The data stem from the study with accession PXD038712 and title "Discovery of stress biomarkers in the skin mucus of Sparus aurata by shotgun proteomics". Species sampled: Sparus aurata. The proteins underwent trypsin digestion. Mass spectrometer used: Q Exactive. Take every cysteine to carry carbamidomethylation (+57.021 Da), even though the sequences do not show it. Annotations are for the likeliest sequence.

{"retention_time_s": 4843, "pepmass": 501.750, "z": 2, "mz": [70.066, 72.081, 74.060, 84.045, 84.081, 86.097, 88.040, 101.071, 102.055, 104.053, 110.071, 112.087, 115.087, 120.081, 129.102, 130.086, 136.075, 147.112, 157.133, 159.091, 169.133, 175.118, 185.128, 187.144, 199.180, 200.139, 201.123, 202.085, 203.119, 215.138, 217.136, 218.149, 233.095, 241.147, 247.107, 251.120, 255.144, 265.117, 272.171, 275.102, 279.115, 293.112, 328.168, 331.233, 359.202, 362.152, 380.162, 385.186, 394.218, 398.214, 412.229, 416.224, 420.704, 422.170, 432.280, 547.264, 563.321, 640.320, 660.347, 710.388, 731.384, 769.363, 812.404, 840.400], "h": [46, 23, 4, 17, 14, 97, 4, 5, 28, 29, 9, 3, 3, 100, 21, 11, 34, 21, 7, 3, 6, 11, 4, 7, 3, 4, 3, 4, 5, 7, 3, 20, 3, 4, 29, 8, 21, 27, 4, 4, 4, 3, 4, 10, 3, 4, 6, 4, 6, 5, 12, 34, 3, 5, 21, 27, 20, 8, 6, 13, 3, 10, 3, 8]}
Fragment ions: 147.112: y(1); 218.149: y(2); 331.233: y(3); 432.280: y(4); 563.321: y(5); 710.388: y(6); 293.112: b(2); 129.102: y(1)-H2O; 130.086: y(1)-NH3; 200.139: y(2)-H2O; 201.123: y(2)-NH3; 275.102: b(2)-H2O; 422.170: b(3)-H2O; 102.055: a(1); 265.117: a(2); 157.133: int. LA-CO; 185.128: int. LA; 187.144: int. TL-CO; 215.138: int. TL; 233.095: int. MT; 251.120: int. FM-CO; 279.115: int. FM; 362.152: int. FMT-H2O; 380.162: int. FMT; 74.060: imm. T; 84.045: imm. E-H2O; 84.081: imm. K-NH3; 86.097: imm. L/I; 104.053: imm. M; 120.081: imm. F; 136.075: imm. Y
Proposed sequence: EYFMTLAK
Probability correct: 99%
Mods: none
Bonds covered: 6 of 7